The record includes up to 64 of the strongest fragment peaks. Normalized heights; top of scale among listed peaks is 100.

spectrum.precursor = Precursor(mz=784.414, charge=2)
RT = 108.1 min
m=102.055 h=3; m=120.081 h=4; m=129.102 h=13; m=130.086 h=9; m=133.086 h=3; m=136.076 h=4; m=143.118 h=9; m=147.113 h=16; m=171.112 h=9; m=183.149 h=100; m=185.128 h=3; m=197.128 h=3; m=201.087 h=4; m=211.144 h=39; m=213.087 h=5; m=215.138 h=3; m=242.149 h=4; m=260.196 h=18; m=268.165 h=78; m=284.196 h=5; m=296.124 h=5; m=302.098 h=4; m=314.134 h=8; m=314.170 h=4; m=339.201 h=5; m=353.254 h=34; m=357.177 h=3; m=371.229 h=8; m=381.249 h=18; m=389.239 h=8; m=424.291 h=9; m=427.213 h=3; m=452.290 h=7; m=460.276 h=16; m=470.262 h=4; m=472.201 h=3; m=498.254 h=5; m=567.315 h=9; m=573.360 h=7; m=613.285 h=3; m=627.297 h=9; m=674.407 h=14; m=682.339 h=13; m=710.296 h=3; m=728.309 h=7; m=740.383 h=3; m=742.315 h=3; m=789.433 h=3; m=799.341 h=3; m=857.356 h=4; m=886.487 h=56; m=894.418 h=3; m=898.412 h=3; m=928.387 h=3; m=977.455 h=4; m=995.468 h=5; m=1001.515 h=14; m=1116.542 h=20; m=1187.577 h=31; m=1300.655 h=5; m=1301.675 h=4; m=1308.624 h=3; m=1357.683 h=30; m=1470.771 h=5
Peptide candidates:
1. PLGLADDPDTLAELK, 99%
Chemical formula: C69H114N16O25 | Calculated monoisotopic mass: 1566.8141 Da | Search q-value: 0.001 | Termini: one end was not made by the enzyme | Stretches of unproven order: none
Annotation:
| m/z | ion |
|---|---|
| 102.055 | imm(E) |
| 129.102 | y1-H2O |
| 130.086 | y1-NH3 |
| 143.118 | internal-LG-CO |
| 147.113 | y1 |
| 171.112 | internal-LG |
| 183.149 | a2 |
| 185.128 | internal-LA |
| 197.128 | internal-TL-H2O |
| 201.087 | internal-AE |
| 211.144 | b2 |
| 213.087 | internal-DP |
| 215.138 | internal-TL |
| 242.149 | internal-GLA |
| 260.196 | y2 |
| 268.165 | b3 |
| 284.196 | internal-LGL |
| 296.124 | internal-PDT-H2O |
| 302.098 | internal-ADD |
| 314.134 | internal-PDT |
| 314.170 | internal-LAE |
| 353.254 | a4 |
| 357.177 | internal-GLAD |
| 371.229 | y3-H2O |
| 381.249 | b4 |
| 389.239 | y3 |
| 424.291 | a5 |
| 452.290 | b5 |
| 460.276 | y4 |
| 498.254 | internal-PDTLA |
| 567.315 | b6 |
| 573.360 | y5 |
| 627.297 | internal-PDTLAE |
| 674.407 | y6 |
| 682.339 | b7 |
| 789.433 | y7 |
| 886.487 | y8 |
| 894.418 | b9 |
| 977.455 | b10-H2O |
| 995.468 | b10 |
| 1001.515 | y9 |
| 1116.542 | y10 |
| 1187.577 | y11 |
| 1300.655 | y12 |
| 1308.624 | b13 |
| 1357.683 | y13 |
| 1470.771 | y14 |

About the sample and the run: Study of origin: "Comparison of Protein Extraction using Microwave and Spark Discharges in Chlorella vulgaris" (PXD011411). Sample species: Chlorella vulgaris. Experimental condition: material: whole cells; treatment: spark discharge; extract: pellet; time: directly processed. The enzyme used for digestion was trypsin. Tandem mass spectra were obtained on Q Exactive by means of HCD fragmentation.